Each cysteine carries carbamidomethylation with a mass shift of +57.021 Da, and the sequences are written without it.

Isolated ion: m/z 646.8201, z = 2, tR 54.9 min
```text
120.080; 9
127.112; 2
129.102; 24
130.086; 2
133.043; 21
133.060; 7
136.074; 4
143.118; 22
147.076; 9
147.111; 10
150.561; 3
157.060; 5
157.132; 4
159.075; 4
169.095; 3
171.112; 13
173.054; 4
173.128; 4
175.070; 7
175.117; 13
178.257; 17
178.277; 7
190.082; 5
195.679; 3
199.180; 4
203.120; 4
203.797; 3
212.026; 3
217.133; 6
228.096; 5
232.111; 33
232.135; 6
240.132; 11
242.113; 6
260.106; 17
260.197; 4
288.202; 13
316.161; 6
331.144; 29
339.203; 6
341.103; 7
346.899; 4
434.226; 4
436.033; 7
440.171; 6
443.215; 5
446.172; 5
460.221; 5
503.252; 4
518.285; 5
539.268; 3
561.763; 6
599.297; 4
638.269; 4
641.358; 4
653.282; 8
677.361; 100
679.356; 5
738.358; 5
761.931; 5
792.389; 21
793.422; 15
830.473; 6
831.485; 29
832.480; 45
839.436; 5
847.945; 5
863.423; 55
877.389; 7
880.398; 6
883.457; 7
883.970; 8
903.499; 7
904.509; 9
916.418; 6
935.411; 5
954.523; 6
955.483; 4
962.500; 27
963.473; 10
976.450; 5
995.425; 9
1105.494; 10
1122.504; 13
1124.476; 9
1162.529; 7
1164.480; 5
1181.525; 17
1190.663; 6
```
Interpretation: GICVADPYEIR (prob. 0.99)
Modifications: only the fixed ones | Precursor error: +2.0 ppm | Intensity explained: 39% | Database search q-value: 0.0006 | Taxon: Mus musculus | Observed mass: 1291.626 Da | Order not fixed by the main ion series: G1-I2, P7-E9
Assignments:
mz,ion
133.04,immonium C(cam)
136.07,immonium Y
143.12,a2
171.11,b2
175.12,y1
288.20,y2
331.14,b3
446.17,int(CVAD)
503.25,int(PYEI)
561.76,y9^2
677.36,y5
792.39,y6
863.42,y7
962.50,y8
1105.49,y9-NH3
1122.50,y9

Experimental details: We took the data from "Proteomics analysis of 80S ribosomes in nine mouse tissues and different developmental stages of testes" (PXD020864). The sample analysed here came from Mus musculus. Sample conditions: material: kidney; time: adult; extract: 80S ribosome (monosome) proteins. enzyme=trypsin. Acquisition: HCD on Orbitrap Fusion Lumos.